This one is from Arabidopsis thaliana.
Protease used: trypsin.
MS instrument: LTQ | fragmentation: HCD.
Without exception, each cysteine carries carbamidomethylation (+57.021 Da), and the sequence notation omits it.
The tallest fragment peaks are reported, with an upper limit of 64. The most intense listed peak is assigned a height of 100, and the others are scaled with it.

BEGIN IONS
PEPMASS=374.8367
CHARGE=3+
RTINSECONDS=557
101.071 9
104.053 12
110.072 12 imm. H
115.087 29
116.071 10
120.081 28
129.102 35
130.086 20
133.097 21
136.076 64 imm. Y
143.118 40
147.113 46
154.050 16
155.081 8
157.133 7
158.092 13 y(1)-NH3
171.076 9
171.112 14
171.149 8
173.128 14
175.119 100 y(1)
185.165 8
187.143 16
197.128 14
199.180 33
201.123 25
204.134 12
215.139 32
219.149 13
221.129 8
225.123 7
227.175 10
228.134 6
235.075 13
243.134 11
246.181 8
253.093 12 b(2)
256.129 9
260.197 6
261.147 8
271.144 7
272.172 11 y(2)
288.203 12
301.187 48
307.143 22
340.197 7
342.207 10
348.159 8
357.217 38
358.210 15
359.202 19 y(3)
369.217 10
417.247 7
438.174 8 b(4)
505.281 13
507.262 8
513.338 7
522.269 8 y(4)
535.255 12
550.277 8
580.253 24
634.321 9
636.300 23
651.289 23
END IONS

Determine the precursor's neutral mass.
From (m/z − 1.00728) × 3 we get 1121.488 Da.

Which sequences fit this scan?
DHANYYSPR (prob. 0.99)

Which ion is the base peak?
It is y(1) at m/z 175.119: the last residue (R), charge 1+.